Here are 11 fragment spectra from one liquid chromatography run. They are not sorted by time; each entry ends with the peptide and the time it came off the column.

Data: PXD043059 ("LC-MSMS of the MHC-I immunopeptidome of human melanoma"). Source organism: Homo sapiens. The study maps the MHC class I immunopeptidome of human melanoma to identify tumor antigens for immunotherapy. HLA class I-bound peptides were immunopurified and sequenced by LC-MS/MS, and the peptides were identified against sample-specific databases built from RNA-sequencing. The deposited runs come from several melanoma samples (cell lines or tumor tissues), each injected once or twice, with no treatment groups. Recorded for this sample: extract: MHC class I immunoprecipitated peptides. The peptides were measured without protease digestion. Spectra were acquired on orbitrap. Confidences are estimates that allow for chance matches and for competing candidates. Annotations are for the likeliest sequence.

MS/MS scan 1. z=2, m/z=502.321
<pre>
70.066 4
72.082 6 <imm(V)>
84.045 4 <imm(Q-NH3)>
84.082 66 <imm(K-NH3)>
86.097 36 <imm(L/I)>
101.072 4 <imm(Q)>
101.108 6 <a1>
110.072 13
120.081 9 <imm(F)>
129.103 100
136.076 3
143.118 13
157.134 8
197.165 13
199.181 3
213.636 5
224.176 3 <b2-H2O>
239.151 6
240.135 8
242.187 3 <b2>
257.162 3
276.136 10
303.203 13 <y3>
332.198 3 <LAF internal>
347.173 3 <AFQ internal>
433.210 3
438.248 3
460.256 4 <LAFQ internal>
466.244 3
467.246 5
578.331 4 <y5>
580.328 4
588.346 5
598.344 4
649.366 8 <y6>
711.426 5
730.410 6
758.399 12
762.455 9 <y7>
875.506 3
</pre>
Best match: KILAFQKGV, 0.99
RT: 51.7 min

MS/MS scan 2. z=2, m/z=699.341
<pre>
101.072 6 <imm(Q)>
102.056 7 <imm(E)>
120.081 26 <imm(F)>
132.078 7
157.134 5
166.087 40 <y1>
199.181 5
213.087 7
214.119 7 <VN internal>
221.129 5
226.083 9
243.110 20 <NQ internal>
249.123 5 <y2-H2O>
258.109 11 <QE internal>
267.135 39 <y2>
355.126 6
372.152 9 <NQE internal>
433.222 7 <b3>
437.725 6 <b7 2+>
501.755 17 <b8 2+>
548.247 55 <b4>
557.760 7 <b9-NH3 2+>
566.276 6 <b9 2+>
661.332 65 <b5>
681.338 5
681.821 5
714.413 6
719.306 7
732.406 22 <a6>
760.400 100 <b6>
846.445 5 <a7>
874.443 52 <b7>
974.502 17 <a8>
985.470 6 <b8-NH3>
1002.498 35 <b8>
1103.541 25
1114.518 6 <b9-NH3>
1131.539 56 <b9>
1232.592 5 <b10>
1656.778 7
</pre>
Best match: RFEDIVNQETF, 0.99
RT: 72.3 min

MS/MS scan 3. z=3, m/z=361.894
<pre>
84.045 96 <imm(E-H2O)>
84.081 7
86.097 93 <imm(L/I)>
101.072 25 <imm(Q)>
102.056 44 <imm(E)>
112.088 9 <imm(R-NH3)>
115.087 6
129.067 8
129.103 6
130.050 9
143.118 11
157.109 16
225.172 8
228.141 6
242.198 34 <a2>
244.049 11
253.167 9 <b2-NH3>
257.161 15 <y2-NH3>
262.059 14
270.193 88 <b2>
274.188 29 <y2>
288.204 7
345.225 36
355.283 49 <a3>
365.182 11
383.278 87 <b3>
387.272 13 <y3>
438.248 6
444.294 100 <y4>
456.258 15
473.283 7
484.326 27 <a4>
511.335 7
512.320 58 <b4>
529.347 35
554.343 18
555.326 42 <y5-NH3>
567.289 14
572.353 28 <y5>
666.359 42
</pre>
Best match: RLLEQGIRV, 0.99
RT: 55.6 min

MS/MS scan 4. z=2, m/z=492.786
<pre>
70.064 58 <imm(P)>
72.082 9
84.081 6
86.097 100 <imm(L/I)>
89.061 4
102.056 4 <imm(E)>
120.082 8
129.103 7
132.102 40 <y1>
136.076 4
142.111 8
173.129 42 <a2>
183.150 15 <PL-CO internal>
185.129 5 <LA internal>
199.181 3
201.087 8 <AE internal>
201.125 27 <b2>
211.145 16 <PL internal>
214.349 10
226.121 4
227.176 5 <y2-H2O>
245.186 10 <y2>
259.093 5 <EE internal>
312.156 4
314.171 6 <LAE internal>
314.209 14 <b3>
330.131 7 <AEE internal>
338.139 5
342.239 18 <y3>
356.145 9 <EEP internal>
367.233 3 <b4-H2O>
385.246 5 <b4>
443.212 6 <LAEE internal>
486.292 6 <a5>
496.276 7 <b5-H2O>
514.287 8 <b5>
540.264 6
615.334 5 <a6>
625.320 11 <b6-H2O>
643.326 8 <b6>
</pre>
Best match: SLLAEEPLL, 0.99
RT: 95.7 min

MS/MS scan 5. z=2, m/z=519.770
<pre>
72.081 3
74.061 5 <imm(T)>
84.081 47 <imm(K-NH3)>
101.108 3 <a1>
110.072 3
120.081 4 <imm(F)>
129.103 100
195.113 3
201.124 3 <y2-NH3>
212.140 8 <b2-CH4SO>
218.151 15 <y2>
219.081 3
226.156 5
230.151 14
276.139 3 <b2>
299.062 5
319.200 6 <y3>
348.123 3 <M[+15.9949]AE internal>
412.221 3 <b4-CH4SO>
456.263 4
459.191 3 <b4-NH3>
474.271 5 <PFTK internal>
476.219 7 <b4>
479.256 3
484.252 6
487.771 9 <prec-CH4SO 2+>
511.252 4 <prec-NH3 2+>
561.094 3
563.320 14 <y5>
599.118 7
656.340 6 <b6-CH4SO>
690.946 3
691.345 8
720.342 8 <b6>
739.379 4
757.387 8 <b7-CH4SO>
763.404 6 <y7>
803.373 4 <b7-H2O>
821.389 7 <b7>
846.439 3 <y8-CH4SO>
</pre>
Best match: KM[+15.9949]AEPFTKA, 0.99
RT: 31.5 min

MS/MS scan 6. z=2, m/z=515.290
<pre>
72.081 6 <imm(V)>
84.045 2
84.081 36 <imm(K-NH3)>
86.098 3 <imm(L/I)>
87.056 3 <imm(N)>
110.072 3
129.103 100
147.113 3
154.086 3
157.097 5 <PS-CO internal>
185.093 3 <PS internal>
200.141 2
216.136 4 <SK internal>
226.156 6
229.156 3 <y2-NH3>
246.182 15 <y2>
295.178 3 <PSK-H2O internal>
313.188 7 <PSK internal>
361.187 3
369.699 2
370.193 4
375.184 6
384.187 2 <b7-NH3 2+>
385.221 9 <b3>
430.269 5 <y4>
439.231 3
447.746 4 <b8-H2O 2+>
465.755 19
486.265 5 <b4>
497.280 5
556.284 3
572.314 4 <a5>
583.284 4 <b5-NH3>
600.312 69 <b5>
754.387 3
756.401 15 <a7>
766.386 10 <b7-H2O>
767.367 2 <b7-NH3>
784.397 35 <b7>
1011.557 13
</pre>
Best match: RLDTNPSKV, 0.99
RT: 31.2 min

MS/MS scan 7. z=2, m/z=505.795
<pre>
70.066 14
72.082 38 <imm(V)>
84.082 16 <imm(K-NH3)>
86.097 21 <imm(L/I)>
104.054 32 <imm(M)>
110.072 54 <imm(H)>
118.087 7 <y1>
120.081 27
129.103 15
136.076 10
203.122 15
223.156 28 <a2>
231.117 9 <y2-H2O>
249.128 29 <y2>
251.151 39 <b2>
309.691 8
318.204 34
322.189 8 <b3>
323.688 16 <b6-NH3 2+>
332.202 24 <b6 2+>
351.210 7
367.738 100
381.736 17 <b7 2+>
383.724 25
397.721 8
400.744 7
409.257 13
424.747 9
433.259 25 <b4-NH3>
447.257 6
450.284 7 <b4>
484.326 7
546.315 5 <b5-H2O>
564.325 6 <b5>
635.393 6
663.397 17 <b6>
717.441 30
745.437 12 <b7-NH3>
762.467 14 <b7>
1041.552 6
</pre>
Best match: HLAKNVVMV, 0.99
RT: 48.4 min

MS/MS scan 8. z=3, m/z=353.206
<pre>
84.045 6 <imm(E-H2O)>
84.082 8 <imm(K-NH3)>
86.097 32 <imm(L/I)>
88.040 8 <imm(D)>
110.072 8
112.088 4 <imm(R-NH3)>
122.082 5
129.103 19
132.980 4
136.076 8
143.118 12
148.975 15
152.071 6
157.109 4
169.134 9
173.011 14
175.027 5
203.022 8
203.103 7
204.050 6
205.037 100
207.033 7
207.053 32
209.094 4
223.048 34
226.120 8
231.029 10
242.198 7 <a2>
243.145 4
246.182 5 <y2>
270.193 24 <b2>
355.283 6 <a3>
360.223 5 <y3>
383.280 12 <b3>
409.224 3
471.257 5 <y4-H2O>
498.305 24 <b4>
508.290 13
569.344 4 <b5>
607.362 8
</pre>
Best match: RLLDAENKV, 0.99
RT: 42.9 min

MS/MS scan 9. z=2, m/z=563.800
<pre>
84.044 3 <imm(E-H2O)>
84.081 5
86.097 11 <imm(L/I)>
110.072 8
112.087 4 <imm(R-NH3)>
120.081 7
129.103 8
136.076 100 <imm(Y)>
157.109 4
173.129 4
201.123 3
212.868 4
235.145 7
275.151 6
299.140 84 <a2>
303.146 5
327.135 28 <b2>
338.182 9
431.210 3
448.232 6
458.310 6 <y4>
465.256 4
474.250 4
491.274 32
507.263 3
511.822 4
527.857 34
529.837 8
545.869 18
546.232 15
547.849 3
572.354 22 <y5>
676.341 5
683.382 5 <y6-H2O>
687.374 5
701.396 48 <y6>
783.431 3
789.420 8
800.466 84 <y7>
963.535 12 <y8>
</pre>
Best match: YYVENGRLI, 0.99
RT: 62.5 min

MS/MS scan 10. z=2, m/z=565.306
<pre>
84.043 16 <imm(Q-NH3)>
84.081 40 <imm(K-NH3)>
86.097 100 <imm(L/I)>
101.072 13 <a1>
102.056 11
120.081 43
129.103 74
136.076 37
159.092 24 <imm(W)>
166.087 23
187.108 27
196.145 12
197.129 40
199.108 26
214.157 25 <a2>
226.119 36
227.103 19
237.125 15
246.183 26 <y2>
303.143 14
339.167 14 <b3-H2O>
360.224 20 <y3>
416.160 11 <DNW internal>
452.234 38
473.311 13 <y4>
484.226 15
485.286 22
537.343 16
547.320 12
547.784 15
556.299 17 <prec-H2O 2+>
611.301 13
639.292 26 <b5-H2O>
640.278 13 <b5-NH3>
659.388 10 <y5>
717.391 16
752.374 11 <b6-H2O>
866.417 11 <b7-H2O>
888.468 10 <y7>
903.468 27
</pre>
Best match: QLDNWLNKV, 0.99
RT: 75.9 min

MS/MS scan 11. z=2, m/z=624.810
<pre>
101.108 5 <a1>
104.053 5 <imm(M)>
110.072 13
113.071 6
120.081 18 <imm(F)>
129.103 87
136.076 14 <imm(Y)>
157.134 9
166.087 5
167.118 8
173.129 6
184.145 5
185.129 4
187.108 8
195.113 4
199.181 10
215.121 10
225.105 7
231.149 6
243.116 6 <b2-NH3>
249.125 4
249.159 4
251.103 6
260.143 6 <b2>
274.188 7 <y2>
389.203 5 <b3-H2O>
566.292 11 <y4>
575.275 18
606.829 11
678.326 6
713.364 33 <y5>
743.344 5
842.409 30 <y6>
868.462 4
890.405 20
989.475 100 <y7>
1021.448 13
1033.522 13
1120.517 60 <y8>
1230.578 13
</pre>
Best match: KMFEFYERV, 0.99
RT: 67.6 min